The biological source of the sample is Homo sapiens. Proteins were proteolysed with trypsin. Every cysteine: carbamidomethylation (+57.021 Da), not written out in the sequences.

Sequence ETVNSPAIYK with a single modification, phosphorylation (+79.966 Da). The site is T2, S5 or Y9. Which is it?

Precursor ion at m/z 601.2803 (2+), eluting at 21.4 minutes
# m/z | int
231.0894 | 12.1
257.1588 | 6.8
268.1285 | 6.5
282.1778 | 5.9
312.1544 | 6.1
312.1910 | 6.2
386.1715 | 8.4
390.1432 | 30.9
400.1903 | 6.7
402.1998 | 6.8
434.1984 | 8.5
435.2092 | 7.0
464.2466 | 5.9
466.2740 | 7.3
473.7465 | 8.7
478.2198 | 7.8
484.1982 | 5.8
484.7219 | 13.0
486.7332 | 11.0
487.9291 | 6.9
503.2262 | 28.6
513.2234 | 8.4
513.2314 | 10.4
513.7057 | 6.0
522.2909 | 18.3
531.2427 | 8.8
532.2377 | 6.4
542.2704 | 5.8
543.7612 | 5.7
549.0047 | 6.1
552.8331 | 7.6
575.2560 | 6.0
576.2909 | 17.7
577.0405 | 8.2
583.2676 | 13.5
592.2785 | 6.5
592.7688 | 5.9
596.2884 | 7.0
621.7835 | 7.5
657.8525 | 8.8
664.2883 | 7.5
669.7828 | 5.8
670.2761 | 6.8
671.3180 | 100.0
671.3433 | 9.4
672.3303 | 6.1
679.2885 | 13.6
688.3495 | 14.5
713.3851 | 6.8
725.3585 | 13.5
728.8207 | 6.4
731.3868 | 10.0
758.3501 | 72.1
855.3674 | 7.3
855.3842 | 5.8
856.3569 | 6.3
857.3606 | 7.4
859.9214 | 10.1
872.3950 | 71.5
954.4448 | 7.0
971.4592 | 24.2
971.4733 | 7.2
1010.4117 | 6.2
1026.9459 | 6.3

Localized to Y9: ETVNSPAIY(+79.97)K. Placement on Y9 fits y2+ at 390.1432, y3+ at 503.2262 and y5+ at 671.3180; placement on S5 does not. Agreement with y5+ at 671.3180, y6+ at 758.3501 and y7+ at 872.3950 is found for Y9 but not for T2.

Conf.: 0.99
Identified fragments: 671.32 [y5+], 758.35 [y6+], 872.40 [y7+], 390.14 [y2+], 503.23 [y3+], 971.46 [y8+], 513.23 [b5-H2O+], 531.24 [b5+], 855.37 [y7-NH3+], 402.20 [internal TVNS], 592.28 [p-H2O++], 312.15 [b3-H2O+], 592.77 [p-NH3++]